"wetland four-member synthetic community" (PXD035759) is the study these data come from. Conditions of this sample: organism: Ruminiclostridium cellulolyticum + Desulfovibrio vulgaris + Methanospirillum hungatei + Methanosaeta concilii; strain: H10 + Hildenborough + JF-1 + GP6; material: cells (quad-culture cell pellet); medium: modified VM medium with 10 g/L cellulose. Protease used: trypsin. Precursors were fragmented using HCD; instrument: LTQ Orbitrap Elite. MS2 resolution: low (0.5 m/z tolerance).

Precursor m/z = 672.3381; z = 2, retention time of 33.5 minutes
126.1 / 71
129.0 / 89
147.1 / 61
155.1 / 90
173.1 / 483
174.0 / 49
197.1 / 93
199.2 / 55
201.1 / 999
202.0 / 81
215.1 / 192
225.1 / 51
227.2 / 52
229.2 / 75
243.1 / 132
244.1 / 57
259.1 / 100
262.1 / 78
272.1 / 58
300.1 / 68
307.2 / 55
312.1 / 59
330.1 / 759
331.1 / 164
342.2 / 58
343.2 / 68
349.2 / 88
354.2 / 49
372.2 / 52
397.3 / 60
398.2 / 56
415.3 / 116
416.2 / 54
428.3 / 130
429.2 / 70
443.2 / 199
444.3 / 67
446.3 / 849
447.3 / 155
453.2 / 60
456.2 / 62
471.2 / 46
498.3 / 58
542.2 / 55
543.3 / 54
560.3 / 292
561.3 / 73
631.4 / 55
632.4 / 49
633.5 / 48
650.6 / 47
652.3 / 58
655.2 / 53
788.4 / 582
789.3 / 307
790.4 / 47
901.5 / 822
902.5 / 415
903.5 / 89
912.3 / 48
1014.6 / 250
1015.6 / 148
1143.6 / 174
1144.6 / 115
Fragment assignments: b2 201.1 | y4 446.3 | y8 901.5 | b3 330.1 | y7 788.4 | a2 173.1 | y8 M+1 902.5 | y7 M+1 789.3 | y5 560.3 | y9 1014.6 | b4 443.2 | y10 1143.6 | y4 M+1 447.3 | y9 M+1 1015.6 | y4-H2O 428.3 | a4 415.3 | y10 M+1 1144.6 | y1-H2O 129.0 | y3 349.2 | y2 262.1 | y5 M+1 561.3 | b4 M+1 444.3 | y1 147.1 | b3-H2O 312.1 | y5-H2O 542.2
Candidates, best first:
* AEEILDLNPSDK [0.99]
PTMs: none | Formula: C57H94N14O23 | Monoisotopic mass: 1342.6616 Da | Explained intensity: 73% | Bonds covered: 9 of 11 | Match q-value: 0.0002 | Order not fixed by the main ion series: A1-E2, D6-L7